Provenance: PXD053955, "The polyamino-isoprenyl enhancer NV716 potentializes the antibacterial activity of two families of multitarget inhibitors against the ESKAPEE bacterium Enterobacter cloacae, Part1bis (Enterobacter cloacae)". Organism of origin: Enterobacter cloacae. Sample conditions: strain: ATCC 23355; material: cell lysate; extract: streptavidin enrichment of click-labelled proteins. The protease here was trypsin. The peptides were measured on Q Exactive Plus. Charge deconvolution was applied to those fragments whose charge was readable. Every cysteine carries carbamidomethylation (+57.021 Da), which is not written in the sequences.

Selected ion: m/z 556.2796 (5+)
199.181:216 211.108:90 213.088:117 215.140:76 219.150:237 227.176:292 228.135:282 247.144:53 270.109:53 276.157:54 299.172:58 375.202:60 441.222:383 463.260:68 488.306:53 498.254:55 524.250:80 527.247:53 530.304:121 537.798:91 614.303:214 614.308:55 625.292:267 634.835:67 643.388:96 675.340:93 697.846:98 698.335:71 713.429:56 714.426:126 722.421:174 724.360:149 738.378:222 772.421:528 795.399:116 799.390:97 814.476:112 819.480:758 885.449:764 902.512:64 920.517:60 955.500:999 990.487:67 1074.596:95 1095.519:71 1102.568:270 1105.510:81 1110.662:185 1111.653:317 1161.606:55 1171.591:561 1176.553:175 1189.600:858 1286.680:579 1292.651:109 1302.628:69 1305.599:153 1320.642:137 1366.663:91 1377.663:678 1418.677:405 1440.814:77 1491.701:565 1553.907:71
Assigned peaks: y2 = 276.157, y4 = 488.306, y6 = 722.421, y7 = 819.480, y8 = 920.517, y10 = 1074.596, y10^2 = 537.798, y12 = 1286.680, b5 = 614.303, b8 = 955.500, b9 = 1102.568, b10 = 1189.600, b11 = 1320.642, b12 = 1377.663, b13 = 1491.701, y8-H2O = 902.512, y12-H2O^2 = 634.835, b10-H2O = 1171.591, b11-H2O = 1302.628, a10 = 1161.606, a11 = 1292.651, int. II-CO = 199.181, int. PD = 213.088, int. II = 227.176, int. PDG = 270.109
Leading candidate: RRGEDIIDFSMGNPDGPTPPHIVEK
Assignment confidence: 99%
Modified residues: none; Bond coverage: 13 of 24; Measured neutral mass: 2776.362 Da; Order not shown by the fragments: R1-D5, I6-D8, P14-D15, G16-P17, P20-H21, I22-V23, E24-K25